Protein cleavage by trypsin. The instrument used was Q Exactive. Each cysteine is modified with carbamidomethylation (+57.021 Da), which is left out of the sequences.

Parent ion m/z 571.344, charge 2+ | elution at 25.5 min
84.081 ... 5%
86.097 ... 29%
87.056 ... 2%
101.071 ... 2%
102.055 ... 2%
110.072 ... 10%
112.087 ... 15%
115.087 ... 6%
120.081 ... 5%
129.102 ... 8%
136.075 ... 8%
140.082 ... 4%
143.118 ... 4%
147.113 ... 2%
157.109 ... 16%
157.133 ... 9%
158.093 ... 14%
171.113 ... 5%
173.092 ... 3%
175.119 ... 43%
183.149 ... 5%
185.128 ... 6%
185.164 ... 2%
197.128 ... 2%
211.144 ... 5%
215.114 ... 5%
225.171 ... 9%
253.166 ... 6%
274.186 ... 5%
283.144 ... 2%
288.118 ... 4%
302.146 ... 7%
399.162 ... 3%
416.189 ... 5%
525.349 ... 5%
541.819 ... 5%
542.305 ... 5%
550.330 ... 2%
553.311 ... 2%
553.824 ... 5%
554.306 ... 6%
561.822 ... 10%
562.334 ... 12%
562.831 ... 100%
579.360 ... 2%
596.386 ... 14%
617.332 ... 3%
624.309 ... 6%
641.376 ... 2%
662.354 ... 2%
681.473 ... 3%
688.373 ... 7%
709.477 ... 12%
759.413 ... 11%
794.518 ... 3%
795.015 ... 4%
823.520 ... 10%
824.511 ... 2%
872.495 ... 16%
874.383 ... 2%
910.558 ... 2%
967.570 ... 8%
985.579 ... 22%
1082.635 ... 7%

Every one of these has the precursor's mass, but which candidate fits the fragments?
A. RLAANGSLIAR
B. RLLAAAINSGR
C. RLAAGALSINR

B, which is RLLAAAINSGR. The b and y ions that match come to 4 for A, 12 for B and 4 for C.

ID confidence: 99%
Peak labels: 86.097 -> L/I immonium, 87.056 -> N immonium, 112.087 -> R-NH3 immonium, 157.109 -> y1-H2O, 157.133 -> internal-LA-CO, 158.093 -> y1-NH3, 175.119 -> y1, 185.128 -> internal-LA, 215.114 -> y2-NH3, 253.166 -> b2-NH3, 302.146 -> y3-NH3, 416.189 -> y4-NH3, 525.349 -> b5, 562.334 -> precursor-H2O(2+), 562.831 -> precursor-NH3(2+), 579.360 -> b6-NH3, 596.386 -> b6, 617.332 -> y6, 681.473 -> a7, 688.373 -> y7, 709.477 -> b7, 759.413 -> y8, 823.520 -> b8, 872.495 -> y9, 910.558 -> b9, 967.570 -> b10, 985.579 -> y10